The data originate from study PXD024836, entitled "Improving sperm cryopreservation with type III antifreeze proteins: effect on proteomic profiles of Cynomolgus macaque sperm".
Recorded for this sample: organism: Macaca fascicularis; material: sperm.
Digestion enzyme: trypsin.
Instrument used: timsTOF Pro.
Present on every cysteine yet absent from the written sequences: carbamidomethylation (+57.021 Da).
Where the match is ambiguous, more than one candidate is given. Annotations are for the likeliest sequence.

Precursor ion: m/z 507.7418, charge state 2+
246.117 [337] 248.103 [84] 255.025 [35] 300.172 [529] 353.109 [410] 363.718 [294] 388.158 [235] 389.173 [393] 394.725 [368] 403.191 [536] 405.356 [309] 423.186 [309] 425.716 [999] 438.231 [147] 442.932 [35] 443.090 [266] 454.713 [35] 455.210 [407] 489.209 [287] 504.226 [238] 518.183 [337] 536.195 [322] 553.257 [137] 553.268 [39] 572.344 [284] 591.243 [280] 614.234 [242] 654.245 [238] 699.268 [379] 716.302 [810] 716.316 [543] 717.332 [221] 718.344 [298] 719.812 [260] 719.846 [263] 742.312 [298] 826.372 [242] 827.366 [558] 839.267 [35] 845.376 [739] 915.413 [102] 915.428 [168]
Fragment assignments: [(438.23, "y4"), (553.26, "y5 +D"), (716.32, "y6 +Y"), (915.43, "y8 +AQ"), (826.37, "y7-H2O"), (827.37, "y7-NH3")]
Best hit: VAQYDGAYK
Reliability: probable, 85%
Chemical formula: C46H67N11O15 | Monoisotopic mass: 1013.4818 Da | Intensity explained: 14% | Backbone bonds with an ion: 4 of 8 | Termini: one end was not made by the enzyme | Order not shown by the fragments: A2-Q3, G6-K9